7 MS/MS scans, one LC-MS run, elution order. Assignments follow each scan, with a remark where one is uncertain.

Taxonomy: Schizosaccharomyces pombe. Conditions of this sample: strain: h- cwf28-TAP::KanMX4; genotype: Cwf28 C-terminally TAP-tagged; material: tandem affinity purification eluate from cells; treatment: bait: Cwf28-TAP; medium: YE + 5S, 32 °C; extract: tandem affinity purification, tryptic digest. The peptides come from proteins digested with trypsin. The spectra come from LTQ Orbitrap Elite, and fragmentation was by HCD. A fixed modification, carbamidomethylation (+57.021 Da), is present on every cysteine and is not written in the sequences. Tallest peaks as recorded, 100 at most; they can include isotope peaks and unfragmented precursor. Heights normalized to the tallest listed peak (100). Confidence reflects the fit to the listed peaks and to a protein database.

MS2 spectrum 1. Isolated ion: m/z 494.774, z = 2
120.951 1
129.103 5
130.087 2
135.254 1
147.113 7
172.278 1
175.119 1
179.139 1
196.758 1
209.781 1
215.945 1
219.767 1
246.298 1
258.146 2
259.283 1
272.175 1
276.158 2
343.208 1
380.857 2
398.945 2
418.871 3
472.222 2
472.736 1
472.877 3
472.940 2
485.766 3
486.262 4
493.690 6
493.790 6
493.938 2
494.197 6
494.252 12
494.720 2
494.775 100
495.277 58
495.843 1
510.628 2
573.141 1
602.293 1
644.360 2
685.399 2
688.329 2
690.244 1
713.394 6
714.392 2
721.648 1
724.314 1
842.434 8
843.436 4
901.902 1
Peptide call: unknown

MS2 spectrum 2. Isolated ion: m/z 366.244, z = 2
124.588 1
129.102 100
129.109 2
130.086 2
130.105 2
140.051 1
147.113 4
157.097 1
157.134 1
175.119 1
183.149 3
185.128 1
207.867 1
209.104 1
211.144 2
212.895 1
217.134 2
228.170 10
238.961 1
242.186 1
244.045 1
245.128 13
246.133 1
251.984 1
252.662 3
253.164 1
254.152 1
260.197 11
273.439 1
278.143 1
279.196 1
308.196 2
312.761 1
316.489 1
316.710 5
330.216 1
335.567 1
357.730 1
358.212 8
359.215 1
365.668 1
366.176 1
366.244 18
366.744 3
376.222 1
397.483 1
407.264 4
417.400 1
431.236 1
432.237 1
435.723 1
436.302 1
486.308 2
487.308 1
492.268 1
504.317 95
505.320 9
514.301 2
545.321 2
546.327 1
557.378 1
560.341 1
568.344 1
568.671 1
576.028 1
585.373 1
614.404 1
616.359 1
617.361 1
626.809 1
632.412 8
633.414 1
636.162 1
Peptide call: no peptide assigned

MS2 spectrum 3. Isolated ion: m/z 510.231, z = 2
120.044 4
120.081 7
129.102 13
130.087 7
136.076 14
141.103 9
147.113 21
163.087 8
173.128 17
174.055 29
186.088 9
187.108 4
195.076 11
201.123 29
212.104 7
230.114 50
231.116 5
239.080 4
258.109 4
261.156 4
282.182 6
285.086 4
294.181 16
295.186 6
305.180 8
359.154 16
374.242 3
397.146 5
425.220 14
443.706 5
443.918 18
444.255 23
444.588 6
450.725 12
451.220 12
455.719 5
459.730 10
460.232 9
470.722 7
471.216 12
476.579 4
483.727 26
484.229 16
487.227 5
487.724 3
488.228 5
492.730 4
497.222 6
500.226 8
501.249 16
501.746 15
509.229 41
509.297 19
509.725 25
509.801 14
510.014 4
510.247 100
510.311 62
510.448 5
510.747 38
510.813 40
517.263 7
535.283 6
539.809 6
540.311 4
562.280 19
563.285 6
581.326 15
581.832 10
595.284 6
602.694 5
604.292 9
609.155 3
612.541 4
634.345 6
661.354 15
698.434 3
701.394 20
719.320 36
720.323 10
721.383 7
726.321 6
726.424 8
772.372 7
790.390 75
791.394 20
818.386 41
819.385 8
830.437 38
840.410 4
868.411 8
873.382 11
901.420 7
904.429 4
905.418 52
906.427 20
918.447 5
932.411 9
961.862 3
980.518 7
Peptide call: not identified

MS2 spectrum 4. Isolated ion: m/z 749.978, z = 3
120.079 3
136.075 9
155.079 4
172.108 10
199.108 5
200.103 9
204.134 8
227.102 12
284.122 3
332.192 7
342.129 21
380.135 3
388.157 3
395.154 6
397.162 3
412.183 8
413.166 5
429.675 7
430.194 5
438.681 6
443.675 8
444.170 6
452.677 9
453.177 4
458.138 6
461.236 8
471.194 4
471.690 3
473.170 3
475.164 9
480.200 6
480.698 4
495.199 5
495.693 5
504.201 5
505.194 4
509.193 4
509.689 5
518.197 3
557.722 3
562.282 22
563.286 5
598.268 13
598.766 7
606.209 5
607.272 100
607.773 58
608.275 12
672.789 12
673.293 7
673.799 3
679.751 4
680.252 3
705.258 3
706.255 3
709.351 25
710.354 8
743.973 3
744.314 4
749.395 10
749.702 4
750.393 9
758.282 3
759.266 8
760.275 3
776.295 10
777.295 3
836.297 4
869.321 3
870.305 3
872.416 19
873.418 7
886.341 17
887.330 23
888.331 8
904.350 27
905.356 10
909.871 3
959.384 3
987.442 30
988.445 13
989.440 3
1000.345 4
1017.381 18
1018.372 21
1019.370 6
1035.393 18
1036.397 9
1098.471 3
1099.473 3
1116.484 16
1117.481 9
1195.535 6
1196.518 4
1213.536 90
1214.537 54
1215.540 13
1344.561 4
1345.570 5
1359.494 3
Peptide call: no peptide assigned

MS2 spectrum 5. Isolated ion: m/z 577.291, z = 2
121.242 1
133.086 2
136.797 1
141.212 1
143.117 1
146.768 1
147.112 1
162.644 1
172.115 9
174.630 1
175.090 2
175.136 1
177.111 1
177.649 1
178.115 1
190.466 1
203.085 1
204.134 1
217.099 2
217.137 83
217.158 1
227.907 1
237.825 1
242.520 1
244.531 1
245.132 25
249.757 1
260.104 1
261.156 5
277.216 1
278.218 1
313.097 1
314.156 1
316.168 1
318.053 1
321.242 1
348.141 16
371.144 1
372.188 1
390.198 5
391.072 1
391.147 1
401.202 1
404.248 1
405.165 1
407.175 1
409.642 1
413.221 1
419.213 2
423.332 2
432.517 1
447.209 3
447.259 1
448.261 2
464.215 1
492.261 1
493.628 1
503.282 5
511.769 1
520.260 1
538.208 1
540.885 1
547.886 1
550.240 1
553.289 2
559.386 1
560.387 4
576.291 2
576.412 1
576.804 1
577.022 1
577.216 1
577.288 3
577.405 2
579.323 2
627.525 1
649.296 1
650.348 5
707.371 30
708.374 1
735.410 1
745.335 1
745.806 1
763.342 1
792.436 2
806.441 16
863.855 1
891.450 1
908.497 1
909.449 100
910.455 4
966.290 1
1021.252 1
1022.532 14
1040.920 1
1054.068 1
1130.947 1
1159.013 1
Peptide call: unassigned

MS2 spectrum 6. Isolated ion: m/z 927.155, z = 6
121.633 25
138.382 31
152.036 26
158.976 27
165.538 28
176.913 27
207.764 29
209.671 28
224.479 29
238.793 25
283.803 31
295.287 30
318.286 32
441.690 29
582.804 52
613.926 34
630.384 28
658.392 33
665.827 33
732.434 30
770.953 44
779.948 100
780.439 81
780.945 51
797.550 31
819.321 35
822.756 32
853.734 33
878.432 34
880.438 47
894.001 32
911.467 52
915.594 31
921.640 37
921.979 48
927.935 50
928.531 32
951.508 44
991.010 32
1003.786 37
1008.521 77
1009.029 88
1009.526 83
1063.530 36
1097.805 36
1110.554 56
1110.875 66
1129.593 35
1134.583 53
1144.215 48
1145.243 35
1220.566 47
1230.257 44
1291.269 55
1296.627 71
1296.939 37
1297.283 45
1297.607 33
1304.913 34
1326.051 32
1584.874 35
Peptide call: unknown

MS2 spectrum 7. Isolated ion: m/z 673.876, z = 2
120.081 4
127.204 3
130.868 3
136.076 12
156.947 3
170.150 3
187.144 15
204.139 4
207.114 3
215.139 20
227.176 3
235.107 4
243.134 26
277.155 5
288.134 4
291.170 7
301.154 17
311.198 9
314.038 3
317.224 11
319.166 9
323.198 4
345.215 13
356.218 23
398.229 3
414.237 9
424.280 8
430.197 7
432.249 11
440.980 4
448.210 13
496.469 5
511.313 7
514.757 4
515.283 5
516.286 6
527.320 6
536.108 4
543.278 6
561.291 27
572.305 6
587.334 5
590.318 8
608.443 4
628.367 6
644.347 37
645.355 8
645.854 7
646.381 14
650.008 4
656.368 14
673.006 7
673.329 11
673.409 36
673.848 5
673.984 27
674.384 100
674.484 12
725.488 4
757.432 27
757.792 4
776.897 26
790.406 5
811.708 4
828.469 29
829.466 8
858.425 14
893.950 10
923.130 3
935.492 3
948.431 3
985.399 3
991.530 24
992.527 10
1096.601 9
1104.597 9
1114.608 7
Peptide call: not identified